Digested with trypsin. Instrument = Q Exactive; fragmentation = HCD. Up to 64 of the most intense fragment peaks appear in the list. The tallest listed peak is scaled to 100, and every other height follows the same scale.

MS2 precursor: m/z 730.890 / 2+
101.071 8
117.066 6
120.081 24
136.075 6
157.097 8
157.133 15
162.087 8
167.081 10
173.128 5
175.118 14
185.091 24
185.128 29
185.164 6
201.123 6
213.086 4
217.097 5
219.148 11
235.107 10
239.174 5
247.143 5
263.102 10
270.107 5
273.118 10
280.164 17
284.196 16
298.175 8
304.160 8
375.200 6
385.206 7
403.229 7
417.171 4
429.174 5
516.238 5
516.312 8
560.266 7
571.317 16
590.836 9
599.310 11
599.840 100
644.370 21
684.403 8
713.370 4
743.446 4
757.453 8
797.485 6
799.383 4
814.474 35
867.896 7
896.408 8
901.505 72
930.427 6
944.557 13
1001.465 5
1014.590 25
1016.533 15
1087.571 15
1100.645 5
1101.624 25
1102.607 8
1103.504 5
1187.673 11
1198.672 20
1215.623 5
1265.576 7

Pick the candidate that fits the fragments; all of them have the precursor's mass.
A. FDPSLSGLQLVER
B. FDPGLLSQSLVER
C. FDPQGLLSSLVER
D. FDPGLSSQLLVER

FDPSLSGLQLVER, choice A. Match counts for b and y ions: 14 for A, 9 for B, 8 for C and 10 for D.

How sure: 0.99
Ions assigned:
| m/z | ion |
|---|---|
| 175.118 | y1 |
| 304.160 | y2 |
| 403.229 | y3 |
| 516.312 | y4 |
| 644.370 | y5 |
| 757.453 | y6 |
| 814.474 | y7 |
| 901.505 | y8 |
| 1014.590 | y9 |
| 1101.624 | y10 |
| 1198.672 | y11 |
| 599.840 | y11++ |
| 263.102 | b2 |
| 560.266 | b5 |
| 590.836 | y11-H2O++ |
| 429.174 | b4-H2O |
| 235.107 | a2 |
| 157.097 | int(PS-CO) |
| 167.081 | int(PS-H2O) |
| 173.128 | int(SL-CO) |
| 185.091 | int(PS) |
| 201.123 | int(SL) |
| 213.086 | int(DP) |
| 280.164 | int(PSL-H2O) |
| 298.175 | int(PSL) |
| 385.206 | int(PSLS) |
| 101.071 | immonium Q |
| 120.081 | immonium F |